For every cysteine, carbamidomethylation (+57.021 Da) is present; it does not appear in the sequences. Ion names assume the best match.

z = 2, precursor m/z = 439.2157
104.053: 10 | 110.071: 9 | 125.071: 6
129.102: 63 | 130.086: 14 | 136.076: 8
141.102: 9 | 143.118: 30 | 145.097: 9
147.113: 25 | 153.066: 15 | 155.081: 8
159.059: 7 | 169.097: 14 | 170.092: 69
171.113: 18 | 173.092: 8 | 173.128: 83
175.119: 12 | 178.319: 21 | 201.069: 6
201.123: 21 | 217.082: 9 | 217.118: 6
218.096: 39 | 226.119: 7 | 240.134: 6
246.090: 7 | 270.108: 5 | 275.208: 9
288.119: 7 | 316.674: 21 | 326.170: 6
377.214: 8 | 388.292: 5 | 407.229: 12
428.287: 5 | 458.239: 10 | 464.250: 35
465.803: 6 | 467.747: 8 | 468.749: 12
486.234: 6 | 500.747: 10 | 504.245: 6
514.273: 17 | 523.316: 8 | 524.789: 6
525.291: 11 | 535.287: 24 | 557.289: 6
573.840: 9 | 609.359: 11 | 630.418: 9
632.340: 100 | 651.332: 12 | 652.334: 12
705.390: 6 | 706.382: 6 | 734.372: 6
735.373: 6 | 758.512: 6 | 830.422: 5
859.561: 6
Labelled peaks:
- y1, 147.11
- y3, 407.23
- y4, 464.25
- y5, 535.29
- y6, 632.34
- y6 2+, 316.67
- b2, 246.09
- y1-H2O, 129.10
- y1-NH3, 130.09
- a2, 218.10
- int. PAG, 226.12
- int. PAGPY, 486.23
- imm. M, 104.05
- imm. Y, 136.08
Call: NMPAGPYK (0.99)
Modified residues: none | Formula: C39H60N10O11S | Precursor mass error: +0.5 ppm | Intensity explained: 38% | Bond coverage: 5 of 7 | Neutral mass: 876.417 Da | Order taken from the database: N1-M2, P6-Y7
Another precursor seems to contribute: VATDATKLEIKK, 3+, precursor 439.60. Ions: b2 171.11, y2 275.21, y3 388.29, y5 630.42, y6 758.51, y7 859.56

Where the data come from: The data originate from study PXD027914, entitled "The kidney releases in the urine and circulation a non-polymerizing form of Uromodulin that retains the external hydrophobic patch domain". Recorded for this sample: organism: Homo sapiens; method: Orbitrap Fusion Lumos, trypsin digest, EThcD. The enzyme used for digestion was trypsin. Fragmentation | HCD.